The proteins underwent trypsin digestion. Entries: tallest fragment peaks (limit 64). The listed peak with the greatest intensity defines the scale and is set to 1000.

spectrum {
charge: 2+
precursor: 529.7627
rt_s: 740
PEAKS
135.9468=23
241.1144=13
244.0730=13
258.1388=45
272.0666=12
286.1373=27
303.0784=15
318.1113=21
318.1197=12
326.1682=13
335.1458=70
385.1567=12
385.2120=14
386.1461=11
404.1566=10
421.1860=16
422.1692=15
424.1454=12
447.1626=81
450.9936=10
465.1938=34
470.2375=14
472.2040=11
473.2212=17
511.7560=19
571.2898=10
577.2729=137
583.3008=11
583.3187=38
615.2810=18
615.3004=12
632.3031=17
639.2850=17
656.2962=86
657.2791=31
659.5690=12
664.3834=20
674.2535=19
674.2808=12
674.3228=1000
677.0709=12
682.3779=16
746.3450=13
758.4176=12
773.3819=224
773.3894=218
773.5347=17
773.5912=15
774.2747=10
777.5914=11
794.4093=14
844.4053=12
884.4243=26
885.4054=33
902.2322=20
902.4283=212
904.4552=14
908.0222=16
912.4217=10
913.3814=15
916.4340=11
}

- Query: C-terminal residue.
  Arginine [R].

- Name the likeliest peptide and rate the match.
  [Carbamidomethyl]-VEVPIEC[Carbamidomethyl]R
ID confidence: 90%

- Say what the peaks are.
  258.1388: a(2), 286.1373: b(2), 318.1197: y(2)-17, 326.1682: int(EVP), 335.1458: y(2), 385.2120: b(3), 447.1626: y(3)-17, 577.2729: y(4), 674.3228: y(5), 773.3894: y(6), 884.4243: b(7), 885.4054: y(7)-17, 902.4283: y(7)

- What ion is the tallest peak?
  What appears at m/z 674.3228 is y(5), namely the last 5 residues (PIECR), charge 1+.

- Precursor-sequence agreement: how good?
  By calculation the m/z is 529.7686, which means an error of -11.1 ppm.

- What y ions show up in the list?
  y2, y4, y5, y6 and y7.

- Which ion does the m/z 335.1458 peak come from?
  m/z 335.1458 = y(2); the last 2 residues (CR), charge 1+.